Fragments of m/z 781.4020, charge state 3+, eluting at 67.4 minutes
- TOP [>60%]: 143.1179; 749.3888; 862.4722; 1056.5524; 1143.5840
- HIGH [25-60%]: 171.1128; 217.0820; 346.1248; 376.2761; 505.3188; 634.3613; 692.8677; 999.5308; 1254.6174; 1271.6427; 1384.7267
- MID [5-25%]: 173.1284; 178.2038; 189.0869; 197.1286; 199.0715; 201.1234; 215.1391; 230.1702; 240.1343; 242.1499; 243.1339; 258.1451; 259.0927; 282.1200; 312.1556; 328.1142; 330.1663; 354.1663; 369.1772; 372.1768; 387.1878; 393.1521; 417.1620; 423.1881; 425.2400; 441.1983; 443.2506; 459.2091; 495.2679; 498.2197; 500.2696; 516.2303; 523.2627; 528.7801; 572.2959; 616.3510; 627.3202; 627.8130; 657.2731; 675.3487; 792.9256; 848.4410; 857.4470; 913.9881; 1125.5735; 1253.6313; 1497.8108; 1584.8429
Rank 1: AVSEEIESILQSGHLDEEK(+229.16)
Assignment confidence: 99%
Mods: a TMT 6/10/11-plex tag on K19; Mass error: -0.4 ppm; Matched intensity: 93%; Cleavages seen: 17 of 18; Protein match: Secernin-3 (Scrn3, Q3TMH2)
Fragment annotation:
143.1179 → a2
171.1128 → b2
173.1284 → int SI-28
189.0869 → int SE-28
199.0715 → int SE-18
201.1234 → int SI
215.1391 → int EI-28
217.0820 → int SE
230.1702 → whole tag
240.1343 → b3-18
242.1499 → int LQ
243.1339 → int EI
258.1451 → b3
259.0927 → int EE
282.1200 → int SGH
312.1556 → int IES-18
328.1142 → int SEE-18
330.1663 → int IES
346.1248 → int SEE
354.1663 → int EEI-18
369.1772 → b4-18
372.1768 → int EEI
376.2761 → y1
387.1878 → b4
443.2506 → int IESI
459.2091 → int SEEI
498.2197 → b5-18
500.2696 → y6^2
505.3188 → y2
516.2303 → b5
528.7801 → y7^2
572.2959 → y8^2
616.3510 → y3-18
627.3202 → y9-18^2
627.8130 → y9-17^2
634.3613 → y3
692.8677 → y10^2
749.3888 → y4
792.9256 → y12^2
848.4410 → y13-18^2
857.4470 → y13^2
862.4722 → y5
913.9881 → y14^2
999.5308 → y6
1056.5524 → y7
1125.5735 → y8-18
1143.5840 → y8
1253.6313 → y9-18
1254.6174 → y9-17
1271.6427 → y9
1384.7267 → y10
1497.8108 → y11
1584.8429 → y12

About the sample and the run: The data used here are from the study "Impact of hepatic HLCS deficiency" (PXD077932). The sample comes from Mus musculus. Cleaved with trypsin. The measurements used Orbitrap Fusion Lumos as the mass spectrometer and HCD for fragmentation.